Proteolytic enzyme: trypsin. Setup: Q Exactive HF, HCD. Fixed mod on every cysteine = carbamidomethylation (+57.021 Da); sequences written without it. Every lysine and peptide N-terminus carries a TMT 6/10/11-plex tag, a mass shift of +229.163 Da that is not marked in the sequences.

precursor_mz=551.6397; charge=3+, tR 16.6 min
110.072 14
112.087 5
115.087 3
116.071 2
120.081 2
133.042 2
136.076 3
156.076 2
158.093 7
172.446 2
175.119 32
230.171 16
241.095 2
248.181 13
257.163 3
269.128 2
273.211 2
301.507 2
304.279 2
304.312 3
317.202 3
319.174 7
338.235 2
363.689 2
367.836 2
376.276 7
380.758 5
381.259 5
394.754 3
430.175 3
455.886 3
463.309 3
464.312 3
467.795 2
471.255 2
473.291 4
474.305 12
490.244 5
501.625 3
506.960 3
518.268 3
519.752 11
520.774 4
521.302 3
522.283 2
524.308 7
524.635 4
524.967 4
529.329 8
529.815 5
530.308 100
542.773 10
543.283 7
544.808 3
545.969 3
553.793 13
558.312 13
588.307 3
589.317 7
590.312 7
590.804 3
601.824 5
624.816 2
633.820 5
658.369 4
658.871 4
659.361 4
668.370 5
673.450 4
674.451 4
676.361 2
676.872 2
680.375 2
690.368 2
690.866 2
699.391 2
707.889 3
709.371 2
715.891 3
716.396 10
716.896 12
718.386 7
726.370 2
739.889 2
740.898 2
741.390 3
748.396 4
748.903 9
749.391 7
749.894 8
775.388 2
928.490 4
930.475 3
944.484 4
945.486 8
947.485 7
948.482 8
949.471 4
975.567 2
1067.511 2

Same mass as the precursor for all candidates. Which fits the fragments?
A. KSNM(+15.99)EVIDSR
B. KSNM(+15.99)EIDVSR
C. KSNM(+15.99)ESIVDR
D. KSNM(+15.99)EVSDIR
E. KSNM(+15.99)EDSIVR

Which one? E, KSNM(+15.99)EDSIVR.

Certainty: highly likely
Fragment assignments:
* 175.119 = y1
* 474.305 = y4
* 718.386 = y6
* 674.451 = b2
* 394.754 = b3++
* 590.312 = b6++
* 633.820 = b7++
* 690.368 = b8++
* 739.889 = b9++
* 158.093 = y1-NH3
* 257.163 = y2-NH3
* 624.816 = b7-H2O++
* 530.308 = p-CH4SO+++
* 545.969 = p-NH3+++
* 112.087 = immonium R-NH3
* 230.171 = intact tag
* 690.866 = b8++ iso1